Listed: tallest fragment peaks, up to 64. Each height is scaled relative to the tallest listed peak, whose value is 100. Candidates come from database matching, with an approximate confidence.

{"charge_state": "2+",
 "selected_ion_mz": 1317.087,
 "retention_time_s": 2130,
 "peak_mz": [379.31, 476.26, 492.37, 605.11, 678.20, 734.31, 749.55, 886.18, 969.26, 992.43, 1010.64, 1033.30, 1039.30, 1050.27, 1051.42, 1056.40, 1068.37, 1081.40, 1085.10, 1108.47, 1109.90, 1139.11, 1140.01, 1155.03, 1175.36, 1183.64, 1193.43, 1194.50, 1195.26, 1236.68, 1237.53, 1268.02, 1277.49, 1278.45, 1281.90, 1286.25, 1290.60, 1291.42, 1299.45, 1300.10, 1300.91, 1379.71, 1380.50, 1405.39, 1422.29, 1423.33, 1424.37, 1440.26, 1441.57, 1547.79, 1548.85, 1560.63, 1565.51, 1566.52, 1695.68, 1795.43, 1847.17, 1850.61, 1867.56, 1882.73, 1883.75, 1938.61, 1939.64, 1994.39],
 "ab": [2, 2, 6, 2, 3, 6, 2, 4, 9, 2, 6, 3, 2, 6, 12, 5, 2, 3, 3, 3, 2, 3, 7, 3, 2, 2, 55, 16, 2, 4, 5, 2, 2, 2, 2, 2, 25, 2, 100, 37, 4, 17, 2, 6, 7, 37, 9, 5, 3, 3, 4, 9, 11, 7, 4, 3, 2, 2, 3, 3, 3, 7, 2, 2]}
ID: QVQHEESTEGEADHSGYAGELGFR, 99%
Modifications: none | Chemical formula: C110H161N33O43 | Calculated monoisotopic mass: 2632.1426 Da | Share of listed intensity explained: 55% | Protein match: Ubiquitin recognition factor in ER-associated degradation protein 1 (UFD1, Q92890)
Fragment assignments: b4-NH3 (476.26) | y4 (492.37) | b5-NH3 (605.11) | y6 (678.20) | b6-NH3 (734.31) | y9 (969.26) | b9-H2O (1050.27) | b9-NH3 (1051.42) | y10 (1056.40) | b9 (1068.37) | b10-NH3 (1108.47) | y11-H2O (1175.36) | y11 (1193.43) | y11 M+1 (1194.50) | b11-NH3 (1237.53) | y12-H2O (1290.60) | y13 (1379.71) | b13-H2O (1422.29) | b13-NH3 (1423.33) | b13-NH3 M+1 (1424.37) | b13 (1440.26) | b14-NH3 (1560.63) | y15 (1565.51) | y15 M+1 (1566.52) | b17-NH3 (1867.56) | y18 (1882.73) | y18 M+1 (1883.75) | b18-NH3 (1938.61) | b18-NH3 M+1 (1939.64)

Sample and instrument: The sample was obtained from Homo sapiens. Conditions of this sample: material: cultured cells; health: colorectal cancer; mixed cell lines: SW480 (non-metastatic) and SW620 (metastatic). Enzyme used for proteolysis: trypsin. Spectrometer: LTQ Orbitrap Velos. The fragment scans are low resolution (about ±0.5 m/z).